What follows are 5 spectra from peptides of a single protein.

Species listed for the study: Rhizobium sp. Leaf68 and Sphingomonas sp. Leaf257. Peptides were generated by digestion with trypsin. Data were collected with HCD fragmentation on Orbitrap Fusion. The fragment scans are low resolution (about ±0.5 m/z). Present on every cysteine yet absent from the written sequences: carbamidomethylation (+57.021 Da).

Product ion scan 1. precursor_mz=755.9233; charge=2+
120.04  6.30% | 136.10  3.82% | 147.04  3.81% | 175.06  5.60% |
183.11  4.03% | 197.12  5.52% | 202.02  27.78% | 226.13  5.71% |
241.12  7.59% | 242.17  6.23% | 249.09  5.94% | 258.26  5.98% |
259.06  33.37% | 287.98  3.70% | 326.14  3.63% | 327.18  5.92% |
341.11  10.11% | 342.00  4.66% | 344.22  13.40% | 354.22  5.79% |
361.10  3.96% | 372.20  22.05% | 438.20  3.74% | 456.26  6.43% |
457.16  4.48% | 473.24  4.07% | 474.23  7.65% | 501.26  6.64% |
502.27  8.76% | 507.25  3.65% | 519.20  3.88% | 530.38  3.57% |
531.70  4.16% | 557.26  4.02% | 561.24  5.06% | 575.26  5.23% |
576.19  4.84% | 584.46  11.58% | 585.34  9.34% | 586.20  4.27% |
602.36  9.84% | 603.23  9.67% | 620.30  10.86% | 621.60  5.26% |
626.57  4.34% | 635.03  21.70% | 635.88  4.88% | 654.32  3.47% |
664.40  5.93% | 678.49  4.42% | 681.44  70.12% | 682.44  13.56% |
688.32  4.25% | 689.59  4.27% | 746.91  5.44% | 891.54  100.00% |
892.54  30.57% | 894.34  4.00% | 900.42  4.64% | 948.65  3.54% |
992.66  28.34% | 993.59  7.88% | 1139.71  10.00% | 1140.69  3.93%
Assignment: NSGLFTPIPPAQLR
Reliability: 99%
Other contenders: none close
Peak assignments: imm(F) at 120.04 | y_1 at 175.06 | b_2 at 202.02 | b_3-H2O at 241.12 | b_3 at 259.06 | a_4 at 344.22 | b_4-H2O at 354.22 | b_4 at 372.20 | b_5-H2O at 501.26 | b_5-NH3 at 502.27 | b_5 at 519.20 | y_5 at 584.46 | b_6-H2O at 602.36 | b_6 at 620.30 | y_6-NH3 at 664.40 | y_6 at 681.44 | y_6 isotope at 682.44 | prec-H2O 2+ at 746.91 | y_8 at 891.54 | y_8 isotope at 892.54 | y_9 at 992.66 | y_9 isotope at 993.59 | y_10 at 1139.71 | y_10 isotope at 1140.69

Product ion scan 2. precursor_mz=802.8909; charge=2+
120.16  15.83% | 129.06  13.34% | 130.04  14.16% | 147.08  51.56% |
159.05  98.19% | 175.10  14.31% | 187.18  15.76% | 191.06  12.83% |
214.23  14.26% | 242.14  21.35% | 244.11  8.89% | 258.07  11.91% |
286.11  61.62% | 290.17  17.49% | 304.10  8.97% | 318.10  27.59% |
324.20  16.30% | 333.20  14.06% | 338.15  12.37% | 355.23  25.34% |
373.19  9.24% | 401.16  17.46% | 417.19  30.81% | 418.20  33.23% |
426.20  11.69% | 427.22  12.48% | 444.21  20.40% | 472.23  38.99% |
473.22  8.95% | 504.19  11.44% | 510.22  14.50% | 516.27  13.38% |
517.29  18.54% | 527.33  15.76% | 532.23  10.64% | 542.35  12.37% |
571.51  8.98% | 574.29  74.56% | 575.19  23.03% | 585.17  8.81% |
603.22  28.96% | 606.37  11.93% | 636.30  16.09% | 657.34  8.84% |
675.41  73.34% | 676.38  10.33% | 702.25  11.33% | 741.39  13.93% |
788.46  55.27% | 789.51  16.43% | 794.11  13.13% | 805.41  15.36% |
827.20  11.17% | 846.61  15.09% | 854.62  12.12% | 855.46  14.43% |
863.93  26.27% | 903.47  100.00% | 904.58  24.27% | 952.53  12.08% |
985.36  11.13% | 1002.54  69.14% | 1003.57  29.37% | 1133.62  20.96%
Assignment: ADVWMVDLTGVNER
Reliability: 99%
Other contenders: none close
Peak assignments: y_1 at 175.10 | b_2 at 187.18 | a_3 at 258.07 | b_3 at 286.11 | y_2 at 304.10 | y_3-NH3 at 401.16 | y_3 at 418.20 | a_4 at 444.21 | b_4 at 472.23 | b_4 isotope at 473.22 | y_4 at 517.29 | y_5 at 574.29 | y_5 isotope at 575.19 | b_5 at 603.22 | y_6-H2O at 657.34 | y_6 at 675.41 | y_6 isotope at 676.38 | b_6 at 702.25 | y_7 at 788.46 | y_7 isotope at 789.51 | prec-H2O 2+ at 794.11 | y_8 at 903.47 | y_8 isotope at 904.58 | y_9 at 1002.54 | y_9 isotope at 1003.57 | y_10 at 1133.62

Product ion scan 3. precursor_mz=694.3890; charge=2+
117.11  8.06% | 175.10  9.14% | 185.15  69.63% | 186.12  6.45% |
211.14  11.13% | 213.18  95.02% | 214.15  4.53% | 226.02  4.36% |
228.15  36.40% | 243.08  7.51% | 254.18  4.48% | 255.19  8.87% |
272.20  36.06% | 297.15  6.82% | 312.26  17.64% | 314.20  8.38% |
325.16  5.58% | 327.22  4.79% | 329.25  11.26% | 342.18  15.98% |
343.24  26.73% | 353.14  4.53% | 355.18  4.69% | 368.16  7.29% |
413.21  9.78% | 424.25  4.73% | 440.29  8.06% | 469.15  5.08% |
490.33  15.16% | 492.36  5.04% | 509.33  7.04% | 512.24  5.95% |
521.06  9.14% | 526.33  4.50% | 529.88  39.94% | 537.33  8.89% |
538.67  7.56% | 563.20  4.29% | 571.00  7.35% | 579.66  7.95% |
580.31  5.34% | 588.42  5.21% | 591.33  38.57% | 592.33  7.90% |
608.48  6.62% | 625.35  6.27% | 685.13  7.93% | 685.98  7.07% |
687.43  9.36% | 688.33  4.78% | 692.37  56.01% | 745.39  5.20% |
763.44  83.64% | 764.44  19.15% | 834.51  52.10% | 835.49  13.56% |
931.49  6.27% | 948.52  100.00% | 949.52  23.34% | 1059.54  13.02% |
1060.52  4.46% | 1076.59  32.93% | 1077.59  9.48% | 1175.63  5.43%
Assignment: LVVQNAATTFAPR
Reliability: 99%
Other contenders: none close
Peak assignments: y_1 at 175.10 | a_2 at 185.15 | b_2 at 213.18 | y_2-H2O at 254.18 | y_2-NH3 at 255.19 | y_2 at 272.20 | b_3 at 312.26 | y_3-H2O at 325.16 | y_3 at 343.24 | b_4 at 440.29 | y_4 at 490.33 | a_5 at 526.33 | y_10-H2O 2+ at 529.88 | b_5-NH3 at 537.33 | y_11 2+ at 588.42 | y_5 at 591.33 | y_5 isotope at 592.33 | b_6-NH3 at 608.48 | b_6 at 625.35 | y_6 at 692.37 | y_7-H2O at 745.39 | y_7 at 763.44 | y_7 isotope at 764.44 | y_8 at 834.51 | y_8 isotope at 835.49 | y_9-NH3 at 931.49 | y_9 at 948.52 | y_9 isotope at 949.52 | y_10-NH3 at 1059.54 | y_10-NH3 isotope at 1060.52 | y_10 at 1076.59 | y_10 isotope at 1077.59 | y_11 at 1175.63

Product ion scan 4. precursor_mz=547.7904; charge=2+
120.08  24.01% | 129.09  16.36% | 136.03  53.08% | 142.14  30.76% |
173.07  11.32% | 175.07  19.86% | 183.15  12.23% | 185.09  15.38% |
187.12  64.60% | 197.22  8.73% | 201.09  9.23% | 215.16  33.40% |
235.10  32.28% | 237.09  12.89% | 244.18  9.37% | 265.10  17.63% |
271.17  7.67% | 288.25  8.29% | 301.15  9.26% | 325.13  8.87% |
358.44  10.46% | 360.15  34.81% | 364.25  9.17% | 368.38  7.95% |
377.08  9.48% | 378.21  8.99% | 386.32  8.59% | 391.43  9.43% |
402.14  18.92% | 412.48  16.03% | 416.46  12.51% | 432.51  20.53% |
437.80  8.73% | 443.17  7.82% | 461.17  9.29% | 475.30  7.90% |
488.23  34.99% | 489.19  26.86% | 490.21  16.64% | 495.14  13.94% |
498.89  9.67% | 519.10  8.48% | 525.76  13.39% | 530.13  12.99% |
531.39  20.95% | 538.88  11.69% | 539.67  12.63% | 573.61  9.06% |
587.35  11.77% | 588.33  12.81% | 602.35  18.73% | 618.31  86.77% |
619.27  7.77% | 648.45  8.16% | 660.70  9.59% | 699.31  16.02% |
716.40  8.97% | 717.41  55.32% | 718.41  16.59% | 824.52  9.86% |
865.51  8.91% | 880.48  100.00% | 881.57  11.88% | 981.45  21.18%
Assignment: ITYVSETGPK
Reliability: 99%
Other contenders: none close
Peak assignments: y_1-H2O at 129.09 | imm(Y) at 136.03 | a_2 at 187.12 | b_2-H2O at 197.22 | b_2 at 215.16 | y_2 at 244.18 | y_3 at 301.15 | b_3-H2O at 360.15 | b_3 at 378.21 | y_4 at 402.14 | y_5 at 531.39 | prec-H2O 2+ at 538.88 | y_6 at 618.31 | y_6 isotope at 619.27 | y_7 at 717.41 | y_7 isotope at 718.41 | y_8 at 880.48 | y_8 isotope at 881.57 | y_9 at 981.45

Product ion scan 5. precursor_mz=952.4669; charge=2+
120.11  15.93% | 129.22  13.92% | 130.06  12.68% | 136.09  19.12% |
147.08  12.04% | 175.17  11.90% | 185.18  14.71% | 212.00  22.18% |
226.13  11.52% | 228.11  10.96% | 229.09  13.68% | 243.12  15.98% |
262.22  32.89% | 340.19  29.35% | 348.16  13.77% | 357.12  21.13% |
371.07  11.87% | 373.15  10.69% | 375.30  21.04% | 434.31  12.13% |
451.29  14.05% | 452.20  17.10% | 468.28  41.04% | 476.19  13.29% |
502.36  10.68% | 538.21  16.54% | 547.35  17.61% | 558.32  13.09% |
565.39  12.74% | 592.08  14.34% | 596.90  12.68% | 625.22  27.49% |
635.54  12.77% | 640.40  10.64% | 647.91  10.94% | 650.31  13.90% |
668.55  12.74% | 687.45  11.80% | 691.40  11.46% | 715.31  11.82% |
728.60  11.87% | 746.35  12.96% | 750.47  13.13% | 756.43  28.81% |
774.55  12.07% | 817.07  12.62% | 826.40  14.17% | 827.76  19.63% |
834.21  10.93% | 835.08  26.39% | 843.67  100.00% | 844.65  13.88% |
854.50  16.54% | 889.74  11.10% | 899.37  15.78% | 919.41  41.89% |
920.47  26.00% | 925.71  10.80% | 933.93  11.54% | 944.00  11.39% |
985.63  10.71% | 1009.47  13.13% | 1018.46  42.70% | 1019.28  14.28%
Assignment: FAPNQQSIVYMSYIDK
Reliability: 99%
Other contenders: none close
Peak assignments: imm(Y) at 136.09 | y_1 at 147.08 | y_2 at 262.22 | y_3 at 375.30 | y_4 at 538.21 | b_5 at 558.32 | y_5 at 625.22 | y_6 at 756.43 | y_14 2+ at 843.67 | y_7 at 919.41 | y_7 isotope at 920.47 | b_9 at 985.63 | y_8 at 1018.46 | y_8 isotope at 1019.28

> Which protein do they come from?
Tol-Pal system protein TolB (tolB, A0ABU5LV43, Sphingomonas sanguinis).

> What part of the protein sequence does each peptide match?
NSGLFTPIPPAQLR (101-114), ITYVSETGPK (203-212), FAPNQQSIVYMSYIDK (244-259), LVVQNAATTFAPR (275-287), ADVWMVDLTGVNER (438-451).

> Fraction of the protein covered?
14%, that is 67 of 469 residues.